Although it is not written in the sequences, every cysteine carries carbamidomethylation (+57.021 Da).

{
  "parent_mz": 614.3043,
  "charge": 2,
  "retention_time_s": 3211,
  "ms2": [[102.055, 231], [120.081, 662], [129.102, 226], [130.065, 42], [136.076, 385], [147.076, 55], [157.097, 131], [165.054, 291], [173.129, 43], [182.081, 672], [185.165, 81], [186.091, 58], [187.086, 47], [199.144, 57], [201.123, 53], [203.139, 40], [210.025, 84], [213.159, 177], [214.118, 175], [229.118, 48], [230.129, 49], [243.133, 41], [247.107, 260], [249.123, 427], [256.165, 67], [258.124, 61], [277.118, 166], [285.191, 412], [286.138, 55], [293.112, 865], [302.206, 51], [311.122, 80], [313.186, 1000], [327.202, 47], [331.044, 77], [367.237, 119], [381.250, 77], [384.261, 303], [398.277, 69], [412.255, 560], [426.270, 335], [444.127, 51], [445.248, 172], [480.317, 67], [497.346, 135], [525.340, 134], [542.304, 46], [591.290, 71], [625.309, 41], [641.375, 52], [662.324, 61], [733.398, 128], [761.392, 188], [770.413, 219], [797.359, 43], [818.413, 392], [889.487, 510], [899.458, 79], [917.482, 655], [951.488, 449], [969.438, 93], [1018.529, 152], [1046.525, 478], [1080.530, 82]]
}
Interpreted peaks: 182.081: y1 +Y, 311.122: y2 +E, 951.488: y9, 1080.530: y10 +E, 277.118: b2 +FE, 591.290: b5 +GTR, 662.324: b6 +A, 761.392: b7 +V, 818.413: b8 +G, 917.482: b9 +V, 1046.525: b10 +E, 293.112: y2-H2O, 249.123: a2, 733.398: a7, 889.487: a9, 1018.529: a10, 129.102: int(VG-CO), 157.097: int(VG), 201.123: int(VE-CO), 229.118: int(VE), 256.165: int(VGV), 286.138: int(GVE), 327.202: int(AVGV), 102.055: imm E, 120.081: imm F, 136.076: imm Y
Candidate: FEGTRAVGVEY (99%)
Modified residues: none; Formula: C55H82N14O18; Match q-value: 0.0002; Taxon: Homo sapiens; Observed mass: 1226.594 Da

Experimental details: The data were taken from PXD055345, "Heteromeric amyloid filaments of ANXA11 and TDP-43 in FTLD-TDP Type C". This sample is of Homo sapiens origin. Sample details: material: prefrontal cortex, sarkosyl-insoluble filament extract; clinical group: FTLD-TDP type C; extract: sarkosyl-insoluble, chymotrypsin digest; fraction: 2. enzyme=chymotrypsin. Fragmentation by HCD; spectra measured on Q Exactive Plus.